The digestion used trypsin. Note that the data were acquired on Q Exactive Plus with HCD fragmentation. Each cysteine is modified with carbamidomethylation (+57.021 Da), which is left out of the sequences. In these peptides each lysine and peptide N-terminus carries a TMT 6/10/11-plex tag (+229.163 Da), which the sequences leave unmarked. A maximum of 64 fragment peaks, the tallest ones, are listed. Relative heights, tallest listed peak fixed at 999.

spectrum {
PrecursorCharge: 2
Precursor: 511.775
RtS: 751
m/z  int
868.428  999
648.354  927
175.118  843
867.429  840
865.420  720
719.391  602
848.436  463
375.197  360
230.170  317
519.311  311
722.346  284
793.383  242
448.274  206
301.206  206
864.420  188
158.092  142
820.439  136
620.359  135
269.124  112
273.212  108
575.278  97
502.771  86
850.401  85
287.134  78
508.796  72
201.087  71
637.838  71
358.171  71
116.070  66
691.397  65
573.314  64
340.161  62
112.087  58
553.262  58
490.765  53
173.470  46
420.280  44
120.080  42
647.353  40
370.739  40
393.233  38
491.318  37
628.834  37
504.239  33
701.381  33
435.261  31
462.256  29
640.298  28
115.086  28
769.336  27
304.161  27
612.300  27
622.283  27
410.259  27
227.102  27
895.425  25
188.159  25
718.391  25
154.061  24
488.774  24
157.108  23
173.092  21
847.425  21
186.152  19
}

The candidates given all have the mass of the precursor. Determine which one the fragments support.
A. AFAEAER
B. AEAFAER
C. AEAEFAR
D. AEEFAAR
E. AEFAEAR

The answer is A, AFAEAER.

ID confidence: 99%
Peak labels:
Imm-R-NH3	112.087
Imm-F	120.080
y1-H2O	157.108
y1-NH3	158.092
internal AE-CO	173.092
y1	175.118
internal AE	201.087
intact tag	230.170
a1	273.212
y2-NH3	287.134
b1	301.206
y2	304.161
y3-NH3	358.171
y3	375.197
a2	420.280
b2	448.274
a3	491.318
prec-H2O 2+	502.771
y4	504.239
b3	519.311
y5	575.278
a4	620.359
b4	648.354
a5	691.397
b5-H2O	701.381
b5	719.391
y6	722.346
a6	820.439
b6	848.436